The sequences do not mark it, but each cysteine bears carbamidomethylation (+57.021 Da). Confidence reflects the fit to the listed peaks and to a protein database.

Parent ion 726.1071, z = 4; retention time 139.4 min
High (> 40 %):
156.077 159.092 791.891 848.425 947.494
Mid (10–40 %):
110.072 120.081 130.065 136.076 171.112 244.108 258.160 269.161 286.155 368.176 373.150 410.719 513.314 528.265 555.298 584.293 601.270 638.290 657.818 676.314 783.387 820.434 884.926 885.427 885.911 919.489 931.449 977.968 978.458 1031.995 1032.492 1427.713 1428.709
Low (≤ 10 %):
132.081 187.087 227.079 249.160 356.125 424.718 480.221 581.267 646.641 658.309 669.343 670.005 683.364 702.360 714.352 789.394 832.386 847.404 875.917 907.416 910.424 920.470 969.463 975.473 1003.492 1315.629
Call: VDHQTGPIVWGEPGTNGQHAFYQLIH
Probability correct: 0.90
Modified residues: none
Monoisotopic mass: 2900.3994 Da
Mass error: -0.0 ppm
Source protein: Glucose-6-phosphate isomerase (GPI, P06744)
Taxon: Homo sapiens
Measured neutral mass: 2900.399 Da
Order not shown by the fragments: V1-Q4, G11-E12, P13-G14, T15-A20, F21-L24
Interpreted peaks: Imm-H 110.072 | Imm-F 120.081 | Imm-Y 136.076 | y1 156.077 | Imm-W 159.092 | int WG 244.108 | int VW-CO 258.160 | y2 269.161 | int VW 286.155 | b7++ 368.176 | int WGE 373.150 | y6++ 410.719 | b8++ 424.718 | b4 480.221 | y14+++ 528.265 | b5 581.267 | b6 638.290 | y14-NH3++ 783.387 | y14++ 791.891 | y6 820.434 | y15-H2O++ 847.404 | b8 848.425 | y16-H2O++ 875.917 | y16++ 884.926 | y16++ iso1 885.427 | b9 947.494 | y17++ 977.968 | b20-H2O++ 1032.492 | y12 1428.709

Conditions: Species sampled: Homo sapiens. Sample conditions: material: FFPE prostate tissue; extract: whole cell protein extract; method: super-SILAC spike-in, SAX fractionation, Q Exactive. The fragments were produced by HCD.